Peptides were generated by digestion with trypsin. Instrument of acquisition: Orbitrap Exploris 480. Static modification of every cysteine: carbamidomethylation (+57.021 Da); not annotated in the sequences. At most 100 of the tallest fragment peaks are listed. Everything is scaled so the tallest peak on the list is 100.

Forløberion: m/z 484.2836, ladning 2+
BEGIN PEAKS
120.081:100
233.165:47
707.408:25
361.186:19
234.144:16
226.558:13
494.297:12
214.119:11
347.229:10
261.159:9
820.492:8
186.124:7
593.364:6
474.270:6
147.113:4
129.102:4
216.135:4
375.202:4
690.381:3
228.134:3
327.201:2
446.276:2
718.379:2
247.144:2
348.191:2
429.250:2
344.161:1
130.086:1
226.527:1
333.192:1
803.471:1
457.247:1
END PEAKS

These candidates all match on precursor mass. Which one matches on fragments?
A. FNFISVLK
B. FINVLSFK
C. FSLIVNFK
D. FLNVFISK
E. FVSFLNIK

D

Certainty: near certain
Peak identities:
147.113  y1
234.144  y2
347.229  y3
494.297  y4
593.364  y5
707.408  y6
820.492  y7
261.159  b2
375.202  b3
474.270  b4
129.102  y1-H2O
130.086  y1-NH3
216.135  y2-H2O
690.381  y6-NH3
803.471  y7-NH3
457.247  b4-NH3
233.165  a2
446.276  a4
186.124  internal-NV-CO
214.119  internal-NV
228.134  internal-LN
247.144  internal-VF
327.201  internal-LNV
348.191  internal-FIS
361.186  internal-NVF
120.081  imm F